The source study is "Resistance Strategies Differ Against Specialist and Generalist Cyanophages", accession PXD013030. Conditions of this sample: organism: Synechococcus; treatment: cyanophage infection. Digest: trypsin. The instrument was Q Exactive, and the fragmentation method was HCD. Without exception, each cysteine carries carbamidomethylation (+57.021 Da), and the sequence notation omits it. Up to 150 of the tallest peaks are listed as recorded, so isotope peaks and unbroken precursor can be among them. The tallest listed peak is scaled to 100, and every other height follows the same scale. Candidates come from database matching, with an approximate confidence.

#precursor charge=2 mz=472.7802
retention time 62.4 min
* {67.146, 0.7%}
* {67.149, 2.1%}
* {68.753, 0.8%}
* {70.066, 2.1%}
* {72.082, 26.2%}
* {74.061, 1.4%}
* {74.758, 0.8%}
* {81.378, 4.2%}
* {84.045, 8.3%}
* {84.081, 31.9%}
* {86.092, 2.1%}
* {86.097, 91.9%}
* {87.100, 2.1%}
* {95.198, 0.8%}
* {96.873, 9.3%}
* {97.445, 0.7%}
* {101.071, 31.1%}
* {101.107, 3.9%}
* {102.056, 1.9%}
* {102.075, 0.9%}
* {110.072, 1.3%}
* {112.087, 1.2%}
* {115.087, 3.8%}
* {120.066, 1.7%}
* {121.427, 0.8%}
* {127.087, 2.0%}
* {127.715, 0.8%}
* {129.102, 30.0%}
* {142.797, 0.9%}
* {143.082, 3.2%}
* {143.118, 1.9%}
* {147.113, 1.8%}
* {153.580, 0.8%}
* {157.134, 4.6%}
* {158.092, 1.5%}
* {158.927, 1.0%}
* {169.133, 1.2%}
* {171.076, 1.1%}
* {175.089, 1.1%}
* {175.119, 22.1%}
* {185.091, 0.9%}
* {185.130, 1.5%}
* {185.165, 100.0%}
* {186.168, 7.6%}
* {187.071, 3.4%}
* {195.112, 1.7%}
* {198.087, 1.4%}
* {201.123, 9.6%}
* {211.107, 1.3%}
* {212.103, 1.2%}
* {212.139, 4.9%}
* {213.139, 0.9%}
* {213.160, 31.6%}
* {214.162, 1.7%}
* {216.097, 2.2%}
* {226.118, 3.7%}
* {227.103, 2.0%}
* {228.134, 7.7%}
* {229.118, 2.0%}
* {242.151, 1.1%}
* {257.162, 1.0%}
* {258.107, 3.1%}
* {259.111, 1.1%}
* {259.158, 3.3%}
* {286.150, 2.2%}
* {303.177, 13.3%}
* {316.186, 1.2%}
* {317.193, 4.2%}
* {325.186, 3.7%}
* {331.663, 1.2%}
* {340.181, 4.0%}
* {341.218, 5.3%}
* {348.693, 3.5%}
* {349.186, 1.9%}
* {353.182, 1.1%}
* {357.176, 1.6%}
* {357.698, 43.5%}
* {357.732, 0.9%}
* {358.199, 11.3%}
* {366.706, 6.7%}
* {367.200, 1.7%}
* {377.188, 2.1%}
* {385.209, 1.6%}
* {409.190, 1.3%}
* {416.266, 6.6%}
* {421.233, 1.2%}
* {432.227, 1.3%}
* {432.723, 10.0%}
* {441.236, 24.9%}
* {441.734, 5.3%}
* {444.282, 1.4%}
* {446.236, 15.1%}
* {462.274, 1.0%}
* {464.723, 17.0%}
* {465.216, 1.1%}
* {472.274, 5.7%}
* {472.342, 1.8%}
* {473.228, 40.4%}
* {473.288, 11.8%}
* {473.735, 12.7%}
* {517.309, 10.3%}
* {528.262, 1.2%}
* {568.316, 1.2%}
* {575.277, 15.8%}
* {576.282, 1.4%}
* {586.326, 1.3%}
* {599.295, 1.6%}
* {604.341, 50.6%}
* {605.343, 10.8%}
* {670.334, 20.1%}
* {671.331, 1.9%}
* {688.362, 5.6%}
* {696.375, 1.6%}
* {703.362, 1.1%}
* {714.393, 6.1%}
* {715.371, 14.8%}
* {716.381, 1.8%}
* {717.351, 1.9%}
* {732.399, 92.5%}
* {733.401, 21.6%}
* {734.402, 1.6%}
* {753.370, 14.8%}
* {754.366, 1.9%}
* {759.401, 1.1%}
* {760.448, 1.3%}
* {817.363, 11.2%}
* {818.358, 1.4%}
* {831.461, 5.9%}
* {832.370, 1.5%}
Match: LVQSTLQR 99%
Formula: C40H73N13O13
Calculated monoisotopic mass: 943.5451 Da
Explained intensity: 60%
Backbone bonds with an ion: 7 of 7
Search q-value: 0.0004
Peak assignments: 72.08 is imm. V, 74.06 is imm. T, 84.05 is imm. Q-17, 86.10 is imm. L/I, 87.10 is imm. L/I 13C, 101.07 is imm. Q, 102.08 is imm. Q 13C, 112.09 is imm. R-17, 158.09 is y1-17, 175.12 is y1, 185.17 is a2, 186.17 is a2 13C, 198.09 is internal-QS-18, 213.16 is b2, 214.16 is b2 13C, 216.10 is internal-QS, 228.13 is internal-VQ, 242.15 is internal-LQ, 259.16 is y4^2, 286.15 is y2-17, 303.18 is y2, 341.22 is b3, 357.70 is y6-18^2, 358.20 is y6-18^2 13C, 366.71 is y6^2, 416.27 is y3, 517.31 is y4, 586.33 is y5-18, 604.34 is y5, 605.34 is y5 13C, 714.39 is y6-18, 715.37 is y6-17, 716.38 is y6-17 13C, 732.40 is y6, 733.40 is y6 13C, 734.40 is y6 13C2, 831.46 is y7
Likely co-fragmented peptide: EGALEEAAR, charge 2, m/z 473.24; its peaks: 187.07 is b2, 258.11 is b3, 317.19 is y3, 446.24 is y4, 575.28 is y5, 688.36 is y6, 759.40 is y7